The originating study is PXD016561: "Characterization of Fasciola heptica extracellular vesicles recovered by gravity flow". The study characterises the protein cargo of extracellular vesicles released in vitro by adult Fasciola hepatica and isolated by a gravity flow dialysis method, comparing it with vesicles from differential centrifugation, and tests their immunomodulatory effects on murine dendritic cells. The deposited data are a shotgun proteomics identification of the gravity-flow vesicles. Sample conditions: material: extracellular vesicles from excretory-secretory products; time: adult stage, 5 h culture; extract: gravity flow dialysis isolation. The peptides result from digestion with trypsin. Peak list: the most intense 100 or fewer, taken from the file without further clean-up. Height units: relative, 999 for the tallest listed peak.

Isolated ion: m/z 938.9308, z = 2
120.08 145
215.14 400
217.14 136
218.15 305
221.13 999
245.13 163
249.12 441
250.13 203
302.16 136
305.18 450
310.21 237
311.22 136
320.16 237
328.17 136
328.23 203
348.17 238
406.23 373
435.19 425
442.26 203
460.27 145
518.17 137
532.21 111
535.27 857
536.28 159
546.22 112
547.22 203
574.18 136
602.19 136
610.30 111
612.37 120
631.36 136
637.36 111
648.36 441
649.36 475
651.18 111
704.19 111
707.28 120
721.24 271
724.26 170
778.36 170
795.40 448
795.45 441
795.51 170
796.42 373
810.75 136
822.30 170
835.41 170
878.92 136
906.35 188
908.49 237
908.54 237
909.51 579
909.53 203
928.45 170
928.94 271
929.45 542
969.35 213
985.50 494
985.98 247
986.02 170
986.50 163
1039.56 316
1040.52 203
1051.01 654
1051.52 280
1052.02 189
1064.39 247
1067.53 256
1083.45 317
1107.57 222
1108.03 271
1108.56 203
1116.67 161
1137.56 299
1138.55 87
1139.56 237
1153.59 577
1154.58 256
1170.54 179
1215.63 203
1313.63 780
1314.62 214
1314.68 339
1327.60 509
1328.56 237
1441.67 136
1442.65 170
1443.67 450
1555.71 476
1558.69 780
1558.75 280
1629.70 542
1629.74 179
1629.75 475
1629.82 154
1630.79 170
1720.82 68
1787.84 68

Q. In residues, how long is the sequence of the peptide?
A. Number of residues: 16.

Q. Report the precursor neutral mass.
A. Result 1875.847 Da; calc: (m/z − 1.00728) × 2.

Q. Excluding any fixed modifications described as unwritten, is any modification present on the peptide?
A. Yes, it is modified: carbamidomethylation on C6.

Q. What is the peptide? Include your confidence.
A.
* TFADEC(cam)NMLFLETSAK (99%)

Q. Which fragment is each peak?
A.
Imm-F 120.08
a2 221.13
b2 249.12
b3-H2O 302.16
y3 305.18
b3 320.16
y4 406.23
b4 435.19
y5 535.27
b5-H2O 546.22
y6 648.36
b6 724.26
y8 908.49
b8 969.35
y9 1039.56
y10 1153.59
y11 1313.63
y12 1442.65

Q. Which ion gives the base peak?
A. The signal at m/z 221.13 corresponds to a2, namely the first 2 residues (TF), charge 1+, minus CO.

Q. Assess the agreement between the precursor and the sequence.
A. Taking 938.9264 as the calculated m/z, the error equals +4.7 ppm.